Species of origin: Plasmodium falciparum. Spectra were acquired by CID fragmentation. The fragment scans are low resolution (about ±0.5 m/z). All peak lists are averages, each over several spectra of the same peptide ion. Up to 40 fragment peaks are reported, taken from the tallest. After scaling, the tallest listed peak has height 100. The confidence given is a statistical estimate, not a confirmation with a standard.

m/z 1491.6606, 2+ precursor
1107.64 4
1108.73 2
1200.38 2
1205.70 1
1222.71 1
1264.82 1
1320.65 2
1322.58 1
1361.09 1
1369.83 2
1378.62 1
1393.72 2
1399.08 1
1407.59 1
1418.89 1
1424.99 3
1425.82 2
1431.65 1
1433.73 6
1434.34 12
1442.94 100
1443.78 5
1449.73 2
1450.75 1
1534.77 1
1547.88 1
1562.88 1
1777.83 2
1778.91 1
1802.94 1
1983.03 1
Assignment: VQEEEESAYQEIVQDGS[Phospho]VTKDVEYK
Certainty: 55%
Lower-ranked matches: VQEEEESAYQEIVQDGSVT[Phospho]KDVEYK, 35%
Same sequence; the site is what is uncertain.
Explained peaks, taking the likeliest candidate:
1107.64 4 y10-H3PO4
1108.73 2 y10-H3PO4 13C
1200.38 2 ?
1205.70 1 ?
1222.71 1 y11-H3PO4
1264.82 1 ?
1320.65 2 y11
1322.58 1 ?
1361.09 1 ?
1369.83 2 ?
1378.62 1 ?
1393.72 2 ?
1399.08 1 ?
1407.59 1 ?
1418.89 1 ?
1424.99 3 ?
1425.82 2 ?
1431.65 1 ?
1433.73 6 ?
1434.34 12 ?
1442.94 100 prec-H3PO4^2+
1443.78 5 ?
1449.73 2 y13-H3PO4
1450.75 1 y13-H3PO4 13C
1534.77 1 b13
1547.88 1 ?
1562.88 1 y14-H3PO4
1777.83 2 b15
1778.91 1 b15 13C
1802.94 1 ?
1983.03 1 y17-H3PO4